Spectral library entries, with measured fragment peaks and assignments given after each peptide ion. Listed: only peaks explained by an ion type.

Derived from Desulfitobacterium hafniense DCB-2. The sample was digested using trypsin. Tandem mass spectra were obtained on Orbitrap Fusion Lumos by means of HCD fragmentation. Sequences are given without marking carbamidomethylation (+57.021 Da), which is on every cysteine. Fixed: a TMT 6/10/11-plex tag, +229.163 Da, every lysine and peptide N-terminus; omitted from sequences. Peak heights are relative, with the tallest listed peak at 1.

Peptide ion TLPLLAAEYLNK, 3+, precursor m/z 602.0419
102.055: 0.027 <Imm-E>
115.087: 0.027 <int. AA-CO>
136.076: 0.375 <Imm-Y>
143.082: 0.059 <int. AA>
157.134: 0.014 <int. LA-CO>
173.093: 0.021 <int. AE-CO>
185.129: 0.025 <int. LA>
201.088: 0.108 <int. AE>
211.145: 0.016 <int. LP>
230.171: 0.318 <tag ion>
249.161: 0.070 <int. YL-CO>
265.120: 0.042 <int. EY-CO>
272.125: 0.036 <int. AAE>
277.156: 0.013 <int. YL>
293.115: 0.018 <int. EY>
303.225: 0.020 <a1>
324.230: 0.013 <int. LPL>
331.220: 0.102 <b1>
364.152: 0.016 <int. AEY>
376.278: 0.293 <y1>
416.310: 0.034 <a2>
426.294: 0.021 <b2-H2O>
444.305: 0.411 <b2>
472.311: 0.013 <y2-H2O>
473.295: 0.102 <y2-NH3>
490.322: 0.676 <y2>
541.358: 0.041 <b3>
586.379: 0.025 <y3-NH3>
626.447: 0.108 <a4>
654.442: 1.000 <b4>
739.532: 0.054 <a5>
766.470: 0.190 <y4>
767.527: 0.404 <b5>
810.569: 0.014 <a6>
838.564: 0.197 <b6>
877.502: 0.028 <y5-H2O>
895.513: 0.079 <y5>
909.601: 0.099 <b7>
966.550: 0.036 <y6>
1010.650: 0.016 <a8>
1037.586: 0.017 <y7>
1038.645: 0.128 <b8>
Probability correct: 99%

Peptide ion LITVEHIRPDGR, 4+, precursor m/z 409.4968
102.056: 0.076 <Imm-E>
110.072: 0.380 <Imm-H>
112.088: 0.053 <Imm-R-NH3>
158.093: 0.074 <y1-NH3>
175.120: 0.163 <y1>
215.115: 0.090 <y2-NH3>
223.157: 0.137 <int. HI-CO>
230.172: 0.475 <tag ion>
232.142: 0.920 <y2>
249.100: 0.276 <int. EH-H2O>
251.152: 0.078 <int. HI>
267.111: 0.188 <int. EH>
270.194: 0.048 <int. IR>
284.162: 0.062 <y7 3+>
300.666: 0.058 <y5 2+>
315.262: 0.335 <a1>
330.143: 0.059 <y3-NH3>
343.257: 1.000 <b1>
347.170: 0.197 <y3>
357.209: 0.191 <y6 2+>
366.180: 0.067 <int. VEH>
369.191: 0.046 <int. RPD>
380.196: 0.052 <int. EHI>
417.225: 0.085 <y7-NH3 2+>
425.739: 0.267 <y7 2+>
426.213: 0.047 <y4-H2O>
427.196: 0.052 <y4-NH3>
428.347: 0.130 <a2>
444.223: 0.281 <y4>
456.342: 0.703 <b2>
481.255: 0.082 <y8-H2O 2+>
482.276: 0.124 <int. IRPD>
490.260: 0.209 <y8 2+>
529.395: 0.066 <a3>
536.297: 0.039 <int. EHIR>
539.379: 0.255 <b3-H2O>
539.795: 0.078 <y9 2+>
557.390: 0.519 <b3>
583.299: 0.073 <y5-NH3>
638.449: 0.044 <b4-H2O>
656.459: 0.069 <b4>
696.383: 0.118 <y6-NH3>
785.502: 0.055 <b5>
Probability correct: 99%